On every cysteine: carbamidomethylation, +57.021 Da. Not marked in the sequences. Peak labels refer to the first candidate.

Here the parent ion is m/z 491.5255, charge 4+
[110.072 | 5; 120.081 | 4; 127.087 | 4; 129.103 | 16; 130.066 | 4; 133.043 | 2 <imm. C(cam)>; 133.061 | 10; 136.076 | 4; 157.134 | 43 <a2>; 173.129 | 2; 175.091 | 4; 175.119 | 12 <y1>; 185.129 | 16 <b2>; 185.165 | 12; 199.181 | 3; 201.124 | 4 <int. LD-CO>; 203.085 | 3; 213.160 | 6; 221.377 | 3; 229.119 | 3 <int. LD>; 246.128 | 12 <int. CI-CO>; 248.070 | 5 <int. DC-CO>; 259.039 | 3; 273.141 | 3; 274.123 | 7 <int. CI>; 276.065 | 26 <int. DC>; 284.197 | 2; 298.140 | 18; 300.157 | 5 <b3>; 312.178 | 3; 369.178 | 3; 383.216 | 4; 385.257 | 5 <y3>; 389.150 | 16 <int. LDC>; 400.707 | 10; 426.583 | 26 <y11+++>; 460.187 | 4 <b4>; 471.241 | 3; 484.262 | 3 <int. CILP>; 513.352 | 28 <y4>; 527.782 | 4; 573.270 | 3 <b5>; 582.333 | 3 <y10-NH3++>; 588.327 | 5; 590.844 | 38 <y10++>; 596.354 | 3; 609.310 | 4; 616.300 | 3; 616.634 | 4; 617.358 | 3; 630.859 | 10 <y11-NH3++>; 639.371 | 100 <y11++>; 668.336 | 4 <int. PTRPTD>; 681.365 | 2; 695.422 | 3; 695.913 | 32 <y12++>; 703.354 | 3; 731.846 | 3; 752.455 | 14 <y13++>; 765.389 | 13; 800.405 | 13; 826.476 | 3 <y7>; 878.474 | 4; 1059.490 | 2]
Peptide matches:
* ALDCILPPTRPTDKPLR [99%]
Modifications: only the fixed ones
Elemental formula: C86H147N25O25S
Precursor error: +0.4 ppm
Bond coverage: 10 of 16
Order taken from the database: A1-L2, P8-R10, P11-D13, P15-L16

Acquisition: The sample was taken from Homo sapiens. Recorded for this sample: material: kidney tissue; method: LC-MS/MS, Q Exactive HF. Fragmentation was done with HCD.